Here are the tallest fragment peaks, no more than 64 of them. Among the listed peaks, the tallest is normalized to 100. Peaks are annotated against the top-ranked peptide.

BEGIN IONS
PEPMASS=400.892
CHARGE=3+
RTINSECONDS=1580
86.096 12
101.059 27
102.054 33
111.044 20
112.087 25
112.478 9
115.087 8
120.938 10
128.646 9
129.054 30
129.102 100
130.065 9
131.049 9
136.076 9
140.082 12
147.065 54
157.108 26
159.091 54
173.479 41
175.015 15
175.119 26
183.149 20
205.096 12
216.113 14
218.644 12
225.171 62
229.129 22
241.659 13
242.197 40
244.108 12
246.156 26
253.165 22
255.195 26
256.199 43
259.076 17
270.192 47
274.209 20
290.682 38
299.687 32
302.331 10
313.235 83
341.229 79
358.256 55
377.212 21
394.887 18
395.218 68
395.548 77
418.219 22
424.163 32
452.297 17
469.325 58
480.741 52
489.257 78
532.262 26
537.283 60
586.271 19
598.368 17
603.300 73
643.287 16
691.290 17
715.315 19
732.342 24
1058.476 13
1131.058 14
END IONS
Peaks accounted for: 246.156 y2, 489.257 y4, 603.300 y5, 732.342 y6, 270.192 b2, 341.229 b3, 469.325 b4, 598.368 b5, 299.687 b5^2, 229.129 y2-17, 586.271 y5-17, 715.315 y6-17, 253.165 b2-17, 452.297 b4-17, 290.682 b5-18^2, 242.197 a2, 313.235 a3, 394.887 parent-18^3, 395.218 parent-17^3, 216.113 internal GW-28, 244.108 internal GW, 86.096 immonium L/I, 102.054 immonium E, 112.087 immonium R-17, 159.091 immonium W
Rank 1: RLAKENGWRA
Conf.: 0.99
Runners-up: none
Modifications: none
Formula: C52H85N19O14
Share of listed intensity explained: 47%
Bond coverage: 6 of 9
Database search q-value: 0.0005
Taxon: Homo sapiens
Measured neutral mass: 1199.654 Da

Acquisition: The biological source of the sample is Homo sapiens. Sample conditions: run type: fraction series; strain: SK-N-MC expressing HLA-A*02:01; material: cells; health: Ewing sarcoma; treatment: interferon gamma; dose: 100 IU/mL; time: 24 h; extract: HLA class I peptides (bb7.2 immunoprecipitation); fraction: 3. Proteolytic digestion was not part of the sample preparation. Spectra were acquired by HCD fragmentation; the instrument was Orbitrap Fusion.